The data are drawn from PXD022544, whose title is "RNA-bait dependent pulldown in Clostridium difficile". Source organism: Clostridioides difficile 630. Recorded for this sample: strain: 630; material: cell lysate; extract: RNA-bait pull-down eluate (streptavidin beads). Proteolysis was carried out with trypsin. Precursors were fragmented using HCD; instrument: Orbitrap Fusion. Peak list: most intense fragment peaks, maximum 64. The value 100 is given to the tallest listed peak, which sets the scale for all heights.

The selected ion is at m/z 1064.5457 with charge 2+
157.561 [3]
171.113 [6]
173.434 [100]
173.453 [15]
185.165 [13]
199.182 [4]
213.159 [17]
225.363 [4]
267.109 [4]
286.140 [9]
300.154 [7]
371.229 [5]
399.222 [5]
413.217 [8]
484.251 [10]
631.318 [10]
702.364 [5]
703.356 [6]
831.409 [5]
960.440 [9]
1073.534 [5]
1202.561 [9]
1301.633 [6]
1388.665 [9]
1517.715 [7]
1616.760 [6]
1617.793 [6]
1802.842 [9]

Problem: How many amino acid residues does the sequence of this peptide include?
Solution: Length: 19 residues.

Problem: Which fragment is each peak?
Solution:
mz,ion
171.113,internal IG
185.165,a2
213.159,b2
267.109,internal HE
286.140,internal GEV
300.154,internal IGE
399.222,internal IGEV
413.217,y3
484.251,y4
631.318,y5
702.364,y6
831.409,y7
960.440,y8
1073.534,y9
1202.561,y10
1301.633,y11
1388.665,y12
1517.715,y13
1616.760,y14
1802.842,y16

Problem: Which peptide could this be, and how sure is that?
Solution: VLIGEVESVEIEEAFAHEK
Estimated probability: 0.99

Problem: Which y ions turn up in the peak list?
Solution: y3, y4, y5, y6, y7, y8, y9, y10, y11, y12, y13, y14 and y16.

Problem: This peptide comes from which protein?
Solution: Aldehyde-alcohol dehydrogenase (adhE1, Q184F6), residues 321 to 339.